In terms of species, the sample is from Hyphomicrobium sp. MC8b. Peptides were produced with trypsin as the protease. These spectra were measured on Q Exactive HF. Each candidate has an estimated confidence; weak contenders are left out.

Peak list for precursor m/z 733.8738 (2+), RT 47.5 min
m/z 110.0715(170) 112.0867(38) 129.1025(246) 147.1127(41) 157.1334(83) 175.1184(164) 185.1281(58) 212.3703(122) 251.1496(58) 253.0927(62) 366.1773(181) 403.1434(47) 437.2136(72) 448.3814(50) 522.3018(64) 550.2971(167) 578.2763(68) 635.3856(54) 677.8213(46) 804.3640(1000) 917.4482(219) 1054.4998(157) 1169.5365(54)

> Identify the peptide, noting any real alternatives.
IAIDHLPEM(ox)AGQR
Estimated probability: 99%

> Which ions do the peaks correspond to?
- y1, 175.1184
- y7, 804.3640
- y8, 917.4482
- y9, 1054.4998
- y10, 1169.5365
- b2, 185.1281
- b5, 550.2971
- a2, 157.1334
- a5, 522.3018
- int(HL), 251.1496
- int(DH), 253.0927
- int(IDH), 366.1773
- int(AIDH), 437.2136
- H immonium, 110.0715
- R-NH3 immonium, 112.0867

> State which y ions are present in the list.
y1, y7, y8, y9 and y10.